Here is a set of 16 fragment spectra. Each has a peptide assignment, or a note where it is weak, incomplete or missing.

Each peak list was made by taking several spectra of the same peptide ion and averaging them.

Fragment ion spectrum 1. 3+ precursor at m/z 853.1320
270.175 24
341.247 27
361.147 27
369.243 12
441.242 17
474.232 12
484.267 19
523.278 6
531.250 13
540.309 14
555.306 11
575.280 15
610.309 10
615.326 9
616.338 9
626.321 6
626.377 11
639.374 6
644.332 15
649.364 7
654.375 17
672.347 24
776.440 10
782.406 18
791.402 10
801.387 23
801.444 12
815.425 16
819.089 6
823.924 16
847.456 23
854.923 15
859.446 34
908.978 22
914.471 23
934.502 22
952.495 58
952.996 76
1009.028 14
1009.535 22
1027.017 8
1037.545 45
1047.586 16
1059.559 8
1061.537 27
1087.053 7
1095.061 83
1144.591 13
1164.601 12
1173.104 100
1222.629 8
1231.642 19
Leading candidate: LVGVDGLSVASFDHLISAHVVFFK - firm
Bond coverage: 18 of 23
Peak labels: 270.18: b3 | 341.25: a4 | 369.24: b4 | 441.24: y3 | 484.27: b5 | 523.28: b6-H2O | 540.31: y4 | 626.38: a7 | 639.37: y5 | 649.36: y11++ | 654.38: b7 | 776.44: y6 | 782.41: y22+++ | 815.43: y14-NH3++ | 823.92: y14++ | 847.46: y7 | 859.45: y15++ | 908.98: y16++ | 934.50: y8 | 952.50: y17++ | 953.00: y17++ isotope | 1009.03: y18++ | 1009.54: b20++ | 1037.55: y19++ | 1047.59: y9 | 1095.06: y20++ | 1144.59: y21++ | 1164.60: y22-NH3++ | 1173.10: y22++ | 1222.63: y23++

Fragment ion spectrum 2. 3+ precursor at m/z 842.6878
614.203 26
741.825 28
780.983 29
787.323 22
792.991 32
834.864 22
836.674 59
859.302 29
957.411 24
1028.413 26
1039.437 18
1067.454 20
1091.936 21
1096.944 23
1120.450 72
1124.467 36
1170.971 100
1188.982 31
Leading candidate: NATGGAGGEHGHGHQLWTGSYGDEM - good
Bond coverage: 7 of 24
Peak labels: 614.20: y5 | 780.98: y23+++ | 836.67: prec-H2O+++ | 859.30: y8 | 1028.41: b12-H2O | 1091.94: y21++ | 1120.45: y22++ | 1124.47: b23++ | 1170.97: y23++ | 1188.98: b24++

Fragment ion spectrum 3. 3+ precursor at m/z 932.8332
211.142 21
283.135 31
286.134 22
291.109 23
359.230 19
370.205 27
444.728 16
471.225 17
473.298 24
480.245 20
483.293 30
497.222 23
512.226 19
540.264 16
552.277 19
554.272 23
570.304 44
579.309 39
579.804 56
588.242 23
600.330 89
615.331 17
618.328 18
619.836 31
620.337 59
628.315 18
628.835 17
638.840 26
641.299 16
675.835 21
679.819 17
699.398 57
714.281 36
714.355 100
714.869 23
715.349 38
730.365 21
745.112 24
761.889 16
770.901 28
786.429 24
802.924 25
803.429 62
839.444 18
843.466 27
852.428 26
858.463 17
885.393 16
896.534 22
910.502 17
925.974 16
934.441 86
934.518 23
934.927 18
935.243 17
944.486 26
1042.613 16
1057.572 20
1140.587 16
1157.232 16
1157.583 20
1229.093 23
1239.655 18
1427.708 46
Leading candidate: PLFEIVSAAQTVIPDSEGVITMHLTK - good
Bond coverage: 7 of 25
Peak labels: 211.14: b2 | 286.13: int(EGV) | 600.33: b5 | 699.40: b6 | 714.36: y13++ | 714.87: y13++ isotope | 761.89: y14-H2O++ | 770.90: y14++ | 786.43: b7 | 839.44: b8-H2O | 843.47: y7 | 910.50: b9-H2O | 925.97: y17-H2O++ | 1140.59: b11-NH3 | 1239.66: b12-NH3 | 1427.71: y13

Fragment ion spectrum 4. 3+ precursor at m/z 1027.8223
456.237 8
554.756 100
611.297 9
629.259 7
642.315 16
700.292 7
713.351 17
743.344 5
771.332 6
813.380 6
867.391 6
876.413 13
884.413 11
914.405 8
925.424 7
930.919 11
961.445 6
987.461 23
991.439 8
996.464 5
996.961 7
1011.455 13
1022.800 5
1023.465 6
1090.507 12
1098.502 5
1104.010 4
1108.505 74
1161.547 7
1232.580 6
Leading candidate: LNDLWAYDVAAGQWEQLPPPGEAC(cam)QPR - good
Bond coverage: 12 of 26
Peak labels: 456.24: b4 | 554.76: y10++ | 611.30: y11++ | 642.32: b5 | 713.35: b6 | 876.41: b7 | 914.41: y8 | 925.42: y16++ | 987.46: y18-H2O++ | 991.44: b8 | 996.46: y18++ | 996.96: y18++ isotope | 1011.46: y9 | 1090.51: b9 | 1108.51: y10 | 1161.55: b10 | 1232.58: b11

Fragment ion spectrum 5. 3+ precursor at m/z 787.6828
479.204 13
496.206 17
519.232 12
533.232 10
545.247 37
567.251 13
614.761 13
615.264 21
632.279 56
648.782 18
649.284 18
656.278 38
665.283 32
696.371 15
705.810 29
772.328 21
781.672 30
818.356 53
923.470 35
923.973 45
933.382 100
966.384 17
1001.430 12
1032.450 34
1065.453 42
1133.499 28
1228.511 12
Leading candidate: MDLPGHADEVYTVDWSPDGEK - good
Bond coverage: 9 of 20
Peak labels: 479.20: int(YTVD) | 533.23: b10++ | 545.25: y5 | 567.25: y10++ | 614.76: b11++ | 632.28: y6 | 648.78: y11++ | 649.28: y11++ isotope | 656.28: b12-H2O++ | 665.28: b12++ | 705.81: b13-H2O++ | 772.33: b14++ | 781.67: prec-H2O+++ | 818.36: y7 | 933.38: y8 | 966.38: b9 | 1001.43: y18++ | 1032.45: y9 | 1065.45: b10 | 1133.50: y10 | 1228.51: b11

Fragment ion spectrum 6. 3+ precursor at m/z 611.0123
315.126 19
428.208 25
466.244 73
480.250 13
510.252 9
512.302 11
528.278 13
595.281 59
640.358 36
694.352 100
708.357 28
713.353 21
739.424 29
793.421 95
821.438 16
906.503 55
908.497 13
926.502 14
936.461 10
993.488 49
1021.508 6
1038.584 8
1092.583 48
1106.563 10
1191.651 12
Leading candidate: LVDAQLVWIVVEPGHR - good
Bond coverage: 7 of 15
Peak labels: 315.13: int(DAQ) | 428.21: int(DAQL) | 466.24: y4 | 510.25: b5-NH3 | 595.28: y5 | 640.36: b6 | 694.35: y6 | 739.42: b7 | 793.42: y7 | 906.50: y8 | 1038.58: b9 | 1092.58: y9 | 1191.65: y10

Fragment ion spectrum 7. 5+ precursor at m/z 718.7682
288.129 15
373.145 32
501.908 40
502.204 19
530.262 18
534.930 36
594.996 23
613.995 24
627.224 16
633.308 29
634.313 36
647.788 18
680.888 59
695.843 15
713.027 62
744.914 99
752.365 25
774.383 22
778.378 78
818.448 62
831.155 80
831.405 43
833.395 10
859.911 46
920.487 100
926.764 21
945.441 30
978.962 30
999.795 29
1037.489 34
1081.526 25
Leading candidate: LGVPILYGTDAIHGHNNVYGATVFPHNVGLGAC(cam)R - tentative
Peak labels: 633.31: y6 | 778.38: y15++ | 859.91: y16++ | 945.44: y27+++ | 999.80: y28+++ | 1037.49: y29+++

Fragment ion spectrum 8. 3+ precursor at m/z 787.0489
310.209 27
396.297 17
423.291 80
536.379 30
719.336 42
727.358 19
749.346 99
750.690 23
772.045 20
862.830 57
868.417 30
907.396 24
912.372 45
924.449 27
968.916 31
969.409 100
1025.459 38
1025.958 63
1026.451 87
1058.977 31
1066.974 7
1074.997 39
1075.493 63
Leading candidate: LPVILVC(cam)ENNHYGMGTAEWR - good
Bond coverage: 8 of 19
Peak labels: 310.21: b3 | 423.29: b4 | 536.38: b5 | 719.34: y6 | 749.35: y19+++ | 862.83: y14++ | 907.40: y8 | 912.37: y15++ | 968.92: y16++ | 1025.46: y17++ | 1025.96: y17++ isotope | 1026.45: y17++ 2nd isotope | 1075.00: y18++ | 1075.49: y18++ isotope

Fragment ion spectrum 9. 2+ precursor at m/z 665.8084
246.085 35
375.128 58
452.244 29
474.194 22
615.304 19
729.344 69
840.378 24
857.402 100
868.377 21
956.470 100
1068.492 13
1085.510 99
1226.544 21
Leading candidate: NMEVQNYAYAK - firm
Bond coverage: 6 of 10
Peak labels: 246.09: b2 | 375.13: b3 | 452.24: y4 | 474.19: b4 | 615.30: y5 | 729.34: y6 | 840.38: y7-NH3 | 857.40: y7 | 956.47: y8 | 1068.49: y9-NH3 | 1085.51: y9

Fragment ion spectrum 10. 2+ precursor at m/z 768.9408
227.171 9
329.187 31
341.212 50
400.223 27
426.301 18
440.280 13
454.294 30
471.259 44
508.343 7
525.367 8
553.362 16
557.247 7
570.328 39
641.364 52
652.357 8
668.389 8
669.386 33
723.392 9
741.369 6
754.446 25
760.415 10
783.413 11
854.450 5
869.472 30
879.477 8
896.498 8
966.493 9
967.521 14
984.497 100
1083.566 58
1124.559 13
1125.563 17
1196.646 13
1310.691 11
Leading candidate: LLNLVDDLAVAAPGR - firm
Bond coverage: 11 of 14
Peak labels: 227.17: b2 | 329.19: y3 | 341.21: b3 | 400.22: y4 | 426.30: a4 | 440.28: int(LNLV) | 454.29: b4 | 471.26: y5 | 525.37: a5 | 553.36: b5 | 570.33: y6 | 641.36: y7 | 668.39: b6 | 754.45: y8 | 760.42: prec-NH3++ | 783.41: b7 | 869.47: y9 | 879.48: b8-NH3 | 896.50: b8 | 966.49: y10-H2O | 967.52: b9 | 984.50: y10 | 1083.57: y11 | 1196.65: y12 | 1310.69: y13

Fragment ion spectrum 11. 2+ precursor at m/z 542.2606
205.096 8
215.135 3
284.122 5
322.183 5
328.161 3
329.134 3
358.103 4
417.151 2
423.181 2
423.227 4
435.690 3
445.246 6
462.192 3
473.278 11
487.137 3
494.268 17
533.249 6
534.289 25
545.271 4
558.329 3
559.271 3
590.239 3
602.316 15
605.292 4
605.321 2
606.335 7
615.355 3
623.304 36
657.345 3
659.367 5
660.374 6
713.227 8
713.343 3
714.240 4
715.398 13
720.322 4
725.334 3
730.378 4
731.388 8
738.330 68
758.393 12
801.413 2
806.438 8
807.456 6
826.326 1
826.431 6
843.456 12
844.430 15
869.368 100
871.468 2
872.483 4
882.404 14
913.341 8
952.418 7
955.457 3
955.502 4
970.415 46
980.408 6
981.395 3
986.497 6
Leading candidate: LTMDEATFR - firm
Bond coverage: 7 of 8
Peak labels: 215.14: b2 | 322.18: y2 | 328.16: b3-H2O | 417.15: int(DEAT) | 423.23: y3 | 494.27: y4 | 533.25: prec-H2O++ | 590.24: b5 | 605.29: y5-H2O | 623.30: y5 | 720.32: y6-H2O | 738.33: y6 | 869.37: y7 | 970.42: y8

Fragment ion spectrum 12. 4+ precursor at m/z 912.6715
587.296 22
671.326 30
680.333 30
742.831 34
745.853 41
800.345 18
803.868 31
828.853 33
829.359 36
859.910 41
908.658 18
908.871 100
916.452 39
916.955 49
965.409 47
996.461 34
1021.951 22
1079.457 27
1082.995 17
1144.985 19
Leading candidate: LGVVHSHGGEVTWMDLLC(cam)GDPNGPHSDEEYLAR - good
Bond coverage: 9 of 32
Peak labels: 587.30: b12++ | 671.33: b13-H2O++ | 680.33: b13++ | 742.83: y13++ | 745.85: b14++ | 800.35: y14++ | 828.85: y15++ | 829.36: y15++ isotope | 859.91: b16++ | 908.87: y16++ | 916.45: b17++ | 916.96: b17++ isotope | 965.41: y17++ | 996.46: b18++ | 1021.95: y18++ | 1079.46: y19++ | 1144.99: y20++

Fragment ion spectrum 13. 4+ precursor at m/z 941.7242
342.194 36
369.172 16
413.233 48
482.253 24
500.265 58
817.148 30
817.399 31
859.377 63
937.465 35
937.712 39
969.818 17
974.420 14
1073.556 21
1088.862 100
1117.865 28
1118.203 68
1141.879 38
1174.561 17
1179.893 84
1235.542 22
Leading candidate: LLDASPLTC(cam)LVIAHAGDGNFHTIILFDPSQEDQR - tentative
Peak labels: 342.19: b3 | 413.23: b4 | 482.25: b5-H2O | 500.27: b5 | 859.38: y7 | 937.47: prec-NH3++++ | 937.71: prec-NH3++++ isotope | 1088.86: y29+++ | 1117.87: y30+++ | 1118.20: y30+++ isotope | 1179.89: y32+++

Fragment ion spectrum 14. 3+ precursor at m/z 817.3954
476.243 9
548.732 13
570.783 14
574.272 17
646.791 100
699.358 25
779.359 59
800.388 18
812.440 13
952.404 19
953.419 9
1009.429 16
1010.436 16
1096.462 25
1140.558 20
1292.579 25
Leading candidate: N(deam)GAAVTALLC(cam)SVPVSGPSDTSSSSGK - tentative
Peak labels: 548.73: y12++ | 646.79: y14++ | 699.36: b8 | 812.44: b9 | 952.40: y10 | 953.42: y10 isotope | 1009.43: y11 | 1010.44: y11 isotope | 1096.46: y12 | 1140.56: b12-H2O | 1292.58: y14

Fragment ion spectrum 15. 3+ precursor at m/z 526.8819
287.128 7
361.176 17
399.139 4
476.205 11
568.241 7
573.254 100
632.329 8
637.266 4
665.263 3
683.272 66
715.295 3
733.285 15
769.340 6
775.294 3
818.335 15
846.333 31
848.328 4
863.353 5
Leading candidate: MHADLDYC(cam)PDADR - firm
Bond coverage: 6 of 12
Peak labels: 287.13: y5++ | 361.18: y3 | 399.14: int(PDAD) | 476.21: y4 | 568.24: b5 | 573.25: y5 | 665.26: b6-H2O | 683.27: b6 | 733.29: y6 | 818.34: a7 | 846.33: b7

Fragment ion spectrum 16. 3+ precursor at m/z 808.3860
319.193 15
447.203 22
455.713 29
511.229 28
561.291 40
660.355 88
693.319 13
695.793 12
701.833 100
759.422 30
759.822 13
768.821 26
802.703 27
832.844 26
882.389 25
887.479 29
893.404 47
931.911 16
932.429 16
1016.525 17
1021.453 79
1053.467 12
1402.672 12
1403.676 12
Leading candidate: PIHSESNQQPDSSEQVVGNATAK - good
Bond coverage: 8 of 22
Peak labels: 319.19: y3 | 447.20: b8++ | 511.23: b9++ | 561.29: y6 | 660.36: y7 | 693.32: y14-NH3++ | 695.79: b13-NH3++ | 701.83: y14++ | 759.42: y8 | 759.82: b14-H2O++ | 768.82: b14++ | 802.70: prec-NH3+++ | 832.84: b15++ | 882.39: b16++ | 887.48: y9 | 893.40: b8 | 931.91: b17++ | 1016.53: y10 | 1021.45: b9 | 1402.67: y14 | 1403.68: y14 isotope

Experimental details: Sample species: Zea mays. Fragmentation by CID.